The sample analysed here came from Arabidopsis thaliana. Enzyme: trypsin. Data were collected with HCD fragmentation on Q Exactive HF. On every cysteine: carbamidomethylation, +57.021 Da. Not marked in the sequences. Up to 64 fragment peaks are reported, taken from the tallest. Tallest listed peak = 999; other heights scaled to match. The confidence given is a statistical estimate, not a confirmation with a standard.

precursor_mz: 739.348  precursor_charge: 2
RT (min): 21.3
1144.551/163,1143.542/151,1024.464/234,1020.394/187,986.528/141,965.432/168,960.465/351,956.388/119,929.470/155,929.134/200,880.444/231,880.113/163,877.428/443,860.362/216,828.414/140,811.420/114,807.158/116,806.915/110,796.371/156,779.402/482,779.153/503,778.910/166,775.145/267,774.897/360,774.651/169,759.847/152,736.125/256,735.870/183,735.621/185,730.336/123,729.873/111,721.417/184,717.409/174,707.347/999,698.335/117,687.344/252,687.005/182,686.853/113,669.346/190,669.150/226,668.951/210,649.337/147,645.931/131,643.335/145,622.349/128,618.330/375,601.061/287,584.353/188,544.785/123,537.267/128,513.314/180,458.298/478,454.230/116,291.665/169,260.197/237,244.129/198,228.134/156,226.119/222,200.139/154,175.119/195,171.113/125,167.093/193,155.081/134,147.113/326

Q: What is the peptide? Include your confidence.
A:
#1 [-17.0265]-QVDKM[+15.9949]CVCPTLK - 99%

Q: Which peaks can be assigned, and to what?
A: y1 at 147.113 | y2 at 260.197 | b4 at 454.230 | y4 at 458.298 | b5-CH4SO at 537.267 | y5 at 618.330 | p-CH4SO²⁺ at 707.347 | p-H2O²⁺ at 730.336 | b7-CH4SO at 796.371 | b7 at 860.362 | y7 at 877.428 | y8-CH4SO at 960.465 | b8 at 1020.394 | y8 at 1024.464

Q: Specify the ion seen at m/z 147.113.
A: The ion at m/z 147.113 is y1, corresponding to the last residue (K), charge 1+.

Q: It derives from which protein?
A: 2S seed storage protein 5 (SESA5, Q9FH31), residues 108 to 119.

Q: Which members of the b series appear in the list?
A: b4, b7 and b8.